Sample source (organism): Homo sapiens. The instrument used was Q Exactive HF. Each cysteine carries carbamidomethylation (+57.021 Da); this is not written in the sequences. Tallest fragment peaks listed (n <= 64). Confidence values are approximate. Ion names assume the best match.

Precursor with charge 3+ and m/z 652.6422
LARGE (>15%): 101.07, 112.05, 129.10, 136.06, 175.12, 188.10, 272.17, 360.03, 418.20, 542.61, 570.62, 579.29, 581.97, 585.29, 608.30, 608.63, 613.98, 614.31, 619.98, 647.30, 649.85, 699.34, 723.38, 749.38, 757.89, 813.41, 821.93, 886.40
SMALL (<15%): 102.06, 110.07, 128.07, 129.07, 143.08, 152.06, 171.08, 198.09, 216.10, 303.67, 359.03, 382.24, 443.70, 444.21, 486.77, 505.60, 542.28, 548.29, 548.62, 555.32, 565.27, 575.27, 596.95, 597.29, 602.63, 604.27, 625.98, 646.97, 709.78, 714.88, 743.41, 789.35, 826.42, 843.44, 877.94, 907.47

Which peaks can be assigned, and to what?
y1 +R at 175.12; y3 +NE at 418.20; y5 +AD at 604.27; y7 +GQ at 789.35; y8 +P at 886.40; y8 2+ at 443.70; y11 2+ +KRK at 649.85; y12 2+ +F at 723.38; b2 +NT at 216.10; y13-H3PO4 2+ at 757.89; y14-H3PO4 2+ at 821.93; b2-H2O at 198.09; b8-H3PO4 2+ at 486.77; a2 at 188.10; precursor-H3PO4 3+ at 619.98; precursor-NH3 3+ at 646.97; imm. Q at 101.07; imm. E at 102.06; y8 2+ 13C at 444.21; precursor-NH3 3+ 13C at 647.30

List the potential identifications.
NTQS(ph)FKRKPGQADNER (99%)

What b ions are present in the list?
b2.

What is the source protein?
Midasin (MDN1, Q9NU22), residues 5093 to 5108.

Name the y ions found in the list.
y1, y3, y5, y7, y8, y11 and y12.

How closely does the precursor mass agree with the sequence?
Expected m/z 652.6410; deviation +1.9 ppm.